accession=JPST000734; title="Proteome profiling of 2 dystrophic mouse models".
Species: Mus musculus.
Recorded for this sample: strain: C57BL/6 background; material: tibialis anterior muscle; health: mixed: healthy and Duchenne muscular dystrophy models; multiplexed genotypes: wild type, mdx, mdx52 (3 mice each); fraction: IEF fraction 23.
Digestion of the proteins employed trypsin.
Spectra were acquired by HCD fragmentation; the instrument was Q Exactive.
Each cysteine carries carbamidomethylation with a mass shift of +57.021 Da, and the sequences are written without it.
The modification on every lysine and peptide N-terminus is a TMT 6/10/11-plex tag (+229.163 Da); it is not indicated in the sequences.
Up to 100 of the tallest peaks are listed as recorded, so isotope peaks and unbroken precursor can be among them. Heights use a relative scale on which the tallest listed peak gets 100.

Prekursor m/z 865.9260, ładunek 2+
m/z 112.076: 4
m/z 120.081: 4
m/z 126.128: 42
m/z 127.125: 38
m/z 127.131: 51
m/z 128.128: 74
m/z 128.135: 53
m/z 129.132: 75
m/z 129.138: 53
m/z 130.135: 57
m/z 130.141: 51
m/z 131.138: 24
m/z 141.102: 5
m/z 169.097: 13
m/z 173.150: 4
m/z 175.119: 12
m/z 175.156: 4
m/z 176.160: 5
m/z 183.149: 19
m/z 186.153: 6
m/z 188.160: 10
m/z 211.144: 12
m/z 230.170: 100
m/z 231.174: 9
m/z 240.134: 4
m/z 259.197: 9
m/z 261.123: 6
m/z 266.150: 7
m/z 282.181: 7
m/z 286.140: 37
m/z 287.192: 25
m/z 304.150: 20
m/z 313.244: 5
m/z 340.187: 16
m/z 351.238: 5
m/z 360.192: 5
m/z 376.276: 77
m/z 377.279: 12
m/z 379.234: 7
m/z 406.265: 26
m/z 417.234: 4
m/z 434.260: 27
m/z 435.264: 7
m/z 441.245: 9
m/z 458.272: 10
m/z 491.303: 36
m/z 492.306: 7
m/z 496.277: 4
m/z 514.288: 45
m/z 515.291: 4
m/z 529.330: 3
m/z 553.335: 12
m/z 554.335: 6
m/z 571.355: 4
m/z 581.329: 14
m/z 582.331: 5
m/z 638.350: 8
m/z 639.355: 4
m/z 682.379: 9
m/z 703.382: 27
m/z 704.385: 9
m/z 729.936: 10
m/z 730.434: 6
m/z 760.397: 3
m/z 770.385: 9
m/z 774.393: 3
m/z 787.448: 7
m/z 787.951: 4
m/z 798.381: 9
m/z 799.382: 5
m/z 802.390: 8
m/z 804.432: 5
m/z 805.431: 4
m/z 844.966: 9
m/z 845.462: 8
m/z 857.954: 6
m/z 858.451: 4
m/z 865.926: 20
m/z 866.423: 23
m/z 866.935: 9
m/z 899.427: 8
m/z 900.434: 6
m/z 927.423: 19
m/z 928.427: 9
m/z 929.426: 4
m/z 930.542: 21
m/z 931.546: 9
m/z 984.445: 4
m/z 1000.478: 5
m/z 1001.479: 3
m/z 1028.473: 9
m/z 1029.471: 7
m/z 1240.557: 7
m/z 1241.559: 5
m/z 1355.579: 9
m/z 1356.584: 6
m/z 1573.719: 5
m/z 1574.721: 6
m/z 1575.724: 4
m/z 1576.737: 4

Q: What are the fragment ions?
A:
m/z 376.276: y(1)
m/z 491.303: y(2)
m/z 703.382: y(4)
m/z 804.432: y(5)
m/z 287.192: b(1)
m/z 434.260: b(2)
m/z 581.329: b(3)
m/z 638.350: b(4)
m/z 798.381: b(5)
m/z 927.423: b(6)
m/z 1028.473: b(7)
m/z 1240.557: b(9)
m/z 1355.579: b(10)
m/z 259.197: a(1)
m/z 406.265: a(2)
m/z 553.335: a(3)
m/z 770.385: a(5)
m/z 899.427: a(6)
m/z 1000.478: a(7)
m/z 865.926: precursor^2+
m/z 120.081: imm. F
m/z 230.170: cleaved tag
m/z 126.128: tag reporter
m/z 127.125: tag reporter
m/z 127.131: tag reporter
m/z 128.128: tag reporter
m/z 128.135: tag reporter
m/z 129.132: tag reporter
m/z 129.138: tag reporter
m/z 130.135: tag reporter
m/z 130.141: tag reporter
m/z 131.138: tag reporter
m/z 231.174: cleaved tag isotope
m/z 377.279: y(1) isotope
m/z 435.264: b(2) isotope
m/z 492.306: y(2) isotope
m/z 554.335: a(3) isotope
m/z 582.331: b(3) isotope
m/z 639.355: b(4) isotope
m/z 704.385: y(4) isotope
m/z 799.382: b(5) isotope
m/z 805.431: y(5) isotope
m/z 866.423: precursor^2+ isotope
m/z 900.434: a(6) isotope
m/z 928.427: b(6) isotope
m/z 929.426: b(6) 2nd isotope
m/z 1001.479: a(7) isotope
m/z 1029.471: b(7) isotope
m/z 1241.559: b(9) isotope
m/z 1356.584: b(10) isotope

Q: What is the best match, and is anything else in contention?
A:
  GFFGCETPDDK	near certain, 99%

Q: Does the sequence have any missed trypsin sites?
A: There are none.